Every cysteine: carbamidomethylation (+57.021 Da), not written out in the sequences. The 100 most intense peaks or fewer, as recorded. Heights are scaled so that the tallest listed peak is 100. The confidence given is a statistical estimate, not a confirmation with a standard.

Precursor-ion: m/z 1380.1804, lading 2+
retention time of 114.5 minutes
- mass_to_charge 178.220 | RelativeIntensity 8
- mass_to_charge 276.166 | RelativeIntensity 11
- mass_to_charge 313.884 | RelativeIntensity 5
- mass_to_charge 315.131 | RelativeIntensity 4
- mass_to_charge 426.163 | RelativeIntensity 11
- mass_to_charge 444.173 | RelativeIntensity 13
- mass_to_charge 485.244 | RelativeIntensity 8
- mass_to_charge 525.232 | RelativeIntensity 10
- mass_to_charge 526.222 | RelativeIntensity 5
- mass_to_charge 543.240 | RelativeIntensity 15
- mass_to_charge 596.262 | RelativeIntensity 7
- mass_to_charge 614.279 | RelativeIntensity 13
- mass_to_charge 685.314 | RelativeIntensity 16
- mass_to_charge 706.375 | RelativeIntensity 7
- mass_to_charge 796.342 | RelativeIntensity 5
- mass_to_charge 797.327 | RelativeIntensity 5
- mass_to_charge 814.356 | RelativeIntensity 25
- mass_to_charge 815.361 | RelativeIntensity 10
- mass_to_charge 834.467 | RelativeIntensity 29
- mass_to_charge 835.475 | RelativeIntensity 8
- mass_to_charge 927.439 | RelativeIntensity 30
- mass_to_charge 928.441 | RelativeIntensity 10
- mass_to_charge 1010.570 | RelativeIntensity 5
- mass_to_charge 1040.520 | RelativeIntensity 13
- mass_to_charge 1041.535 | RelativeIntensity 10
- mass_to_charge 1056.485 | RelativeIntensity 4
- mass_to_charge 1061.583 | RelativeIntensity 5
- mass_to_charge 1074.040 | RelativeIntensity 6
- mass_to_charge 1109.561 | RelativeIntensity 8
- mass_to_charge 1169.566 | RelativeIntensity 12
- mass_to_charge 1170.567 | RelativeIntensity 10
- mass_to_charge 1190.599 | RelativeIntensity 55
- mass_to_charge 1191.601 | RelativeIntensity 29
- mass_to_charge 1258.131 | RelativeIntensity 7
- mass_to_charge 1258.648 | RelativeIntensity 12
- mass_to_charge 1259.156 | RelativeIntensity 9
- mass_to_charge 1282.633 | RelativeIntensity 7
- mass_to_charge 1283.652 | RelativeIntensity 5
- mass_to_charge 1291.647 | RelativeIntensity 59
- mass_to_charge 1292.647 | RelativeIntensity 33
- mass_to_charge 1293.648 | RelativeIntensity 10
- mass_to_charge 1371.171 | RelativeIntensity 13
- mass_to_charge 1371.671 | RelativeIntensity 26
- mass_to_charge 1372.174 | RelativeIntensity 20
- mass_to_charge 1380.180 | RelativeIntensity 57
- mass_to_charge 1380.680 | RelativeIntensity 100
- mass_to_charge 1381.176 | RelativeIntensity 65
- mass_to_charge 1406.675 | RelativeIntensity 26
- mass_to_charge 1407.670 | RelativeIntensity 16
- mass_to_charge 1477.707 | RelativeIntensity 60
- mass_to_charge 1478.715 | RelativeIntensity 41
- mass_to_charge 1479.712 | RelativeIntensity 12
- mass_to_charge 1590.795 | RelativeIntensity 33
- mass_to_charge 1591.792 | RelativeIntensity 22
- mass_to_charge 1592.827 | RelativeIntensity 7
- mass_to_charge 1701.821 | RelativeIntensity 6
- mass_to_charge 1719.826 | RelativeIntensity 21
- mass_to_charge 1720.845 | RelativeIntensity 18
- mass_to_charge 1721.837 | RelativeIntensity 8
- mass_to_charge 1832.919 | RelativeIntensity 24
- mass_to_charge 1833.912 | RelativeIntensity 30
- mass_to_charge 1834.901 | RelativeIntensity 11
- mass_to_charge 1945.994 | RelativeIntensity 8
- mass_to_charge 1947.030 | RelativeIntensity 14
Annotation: 276.166 y2; 706.375 y6; 834.467 y7; 1190.599 y11; 1291.647 y12; 1406.675 y13; 1477.707 y14; 1590.795 y15; 1719.826 y16; 1832.919 y17; 1945.994 y18; 444.173 b4; 543.240 b5; 614.279 b6; 685.314 b7; 814.356 b8; 927.439 b9; 1040.520 b10; 1169.566 b11; 1701.821 y16-H2O; 426.163 b4-H2O; 525.232 b5-H2O; 596.262 b6-H2O; 796.342 b8-H2O; 797.327 b8-NH3; 1371.171 precursor-H2O^2; 1371.671 precursor-NH3^2; 1380.180 precursor^2; 315.131 int DAQ; 815.361 b8 iso1; 835.475 y7 iso1; 928.441 b9 iso1; 1170.567 b11 iso1; 1191.601 y11 iso1; 1292.647 y12 iso1; 1293.648 y12 iso2; 1372.174 precursor-NH3^2 iso1; 1380.680 precursor^2 iso1; 1381.176 precursor^2 iso2; 1407.670 y13 iso1; 1478.715 y14 iso1; 1479.712 y14 iso2; 1591.792 y15 iso1; 1833.912 y17 iso1; 1834.901 y17 iso2
ID: EDAQVAAEILEIADTPSGDKTSLETR
Confidence: high, 99%
Modified residues: none | Calculated monoisotopic mass: 2758.3509 Da | Mass error: -1.7 ppm | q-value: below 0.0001 | Protein's organism: Homo sapiens

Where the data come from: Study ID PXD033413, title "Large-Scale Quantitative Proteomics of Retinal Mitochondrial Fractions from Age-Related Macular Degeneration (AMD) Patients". Sample origin: Homo sapiens. Conditions of this sample: material: retinal pigment epithelium, organelle-enriched fraction; clinical group: no AMD (Minnesota Grading System stage 1). The digest was prepared with trypsin. Which instrument? Orbitrap Fusion Lumos.